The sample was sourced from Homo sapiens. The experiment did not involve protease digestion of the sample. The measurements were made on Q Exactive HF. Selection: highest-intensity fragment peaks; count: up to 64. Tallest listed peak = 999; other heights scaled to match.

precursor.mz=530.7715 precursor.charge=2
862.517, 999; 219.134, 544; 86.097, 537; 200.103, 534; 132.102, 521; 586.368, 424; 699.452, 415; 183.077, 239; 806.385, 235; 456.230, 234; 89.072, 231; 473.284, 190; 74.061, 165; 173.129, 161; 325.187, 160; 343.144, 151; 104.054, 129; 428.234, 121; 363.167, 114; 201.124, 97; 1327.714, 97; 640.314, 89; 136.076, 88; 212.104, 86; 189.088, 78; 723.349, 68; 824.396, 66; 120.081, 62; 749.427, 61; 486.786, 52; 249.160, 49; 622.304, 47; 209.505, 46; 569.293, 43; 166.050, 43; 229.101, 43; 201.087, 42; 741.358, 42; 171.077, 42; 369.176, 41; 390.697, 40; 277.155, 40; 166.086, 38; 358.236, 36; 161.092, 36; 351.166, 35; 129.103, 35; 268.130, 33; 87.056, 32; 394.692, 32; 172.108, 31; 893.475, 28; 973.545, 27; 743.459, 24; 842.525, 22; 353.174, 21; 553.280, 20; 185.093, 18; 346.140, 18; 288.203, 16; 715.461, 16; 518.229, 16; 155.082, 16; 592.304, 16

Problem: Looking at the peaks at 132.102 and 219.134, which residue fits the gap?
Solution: Measured gap 87.032 versus residue mass 87.032: a match to serine (S).

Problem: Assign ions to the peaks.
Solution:
74.061	Imm-T
86.097	Imm-L/I
87.056	Imm-N
104.054	Imm-M
132.102	y1
201.124	y2-H2O
219.134	y2
229.101	b2
325.187	internal PNL
343.144	b3
428.234	a4
456.230	b4
553.280	b5
622.304	b6-H2O
640.314	b6
723.349	b7-H2O
741.358	b7
824.396	b8-H2O

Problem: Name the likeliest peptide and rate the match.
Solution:
  MPNLPSTTSL | 0.99
Looks chimeric with: AQYLINARL/2 at m/z 531.31, with b2 200.103, y2 288.203, b3 363.167, y4 473.284, y5 586.368, y6 699.452, y7 862.517